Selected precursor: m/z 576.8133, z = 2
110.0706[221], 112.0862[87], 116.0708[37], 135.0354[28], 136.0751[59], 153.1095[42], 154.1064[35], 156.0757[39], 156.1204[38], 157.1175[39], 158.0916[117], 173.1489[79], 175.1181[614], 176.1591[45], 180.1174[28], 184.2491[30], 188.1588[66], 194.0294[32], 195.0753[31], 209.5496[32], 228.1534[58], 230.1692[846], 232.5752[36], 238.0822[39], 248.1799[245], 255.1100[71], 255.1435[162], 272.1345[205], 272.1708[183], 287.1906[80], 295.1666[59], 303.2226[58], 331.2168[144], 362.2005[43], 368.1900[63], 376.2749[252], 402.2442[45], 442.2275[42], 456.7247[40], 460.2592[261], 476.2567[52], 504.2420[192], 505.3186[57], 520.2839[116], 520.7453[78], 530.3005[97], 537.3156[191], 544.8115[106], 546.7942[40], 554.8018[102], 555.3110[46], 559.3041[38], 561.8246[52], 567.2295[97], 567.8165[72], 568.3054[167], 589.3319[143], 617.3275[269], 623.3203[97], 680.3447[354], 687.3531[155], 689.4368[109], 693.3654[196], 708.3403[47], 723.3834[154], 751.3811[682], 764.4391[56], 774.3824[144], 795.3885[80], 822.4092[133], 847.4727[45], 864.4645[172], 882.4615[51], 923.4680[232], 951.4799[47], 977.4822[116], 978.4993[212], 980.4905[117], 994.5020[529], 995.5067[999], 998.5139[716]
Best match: [TMT6plex]-TEYGALNR
Est. probability: 99%
PTMs: a TMT 6/10/11-plex tag on the N-terminus
Precursor error: -1.5 ppm
Intensity explained: 39%
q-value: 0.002
Neutral mass: 1151.612 Da
Cleavage: one end was not made by the enzyme
Order taken from the database: none
What each peak is: y1+ (175.1181), y3+ (402.2442), y5+ (530.3005), y6+ (693.3654), y7+ (822.4092), b1+ (331.2168), b2+ (460.2592), b3+ (623.3203), b4+ (680.3447), b5+ (751.3811), b6+ (864.4645), b7+ (978.4993), y1-NH3+ (158.0916), y2-NH3+ (272.1345), a1+ (303.2226), a5+ (723.3834), prec-NH3++ (568.3054), Imm-R-NH3 (112.0862), Imm-Y (136.0751), cleaved tag (230.1692)

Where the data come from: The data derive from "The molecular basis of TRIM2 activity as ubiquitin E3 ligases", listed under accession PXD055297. Species in the dataset: Homo sapiens and Mus musculus. Experimental condition: method: TMT isobaric labelling, high pH reversed-phase fractionation, nanoLC-MS/MS DDA; fraction: fraction 7. Peptides were produced with trypsin as the protease. Fragment ions were generated by HCD.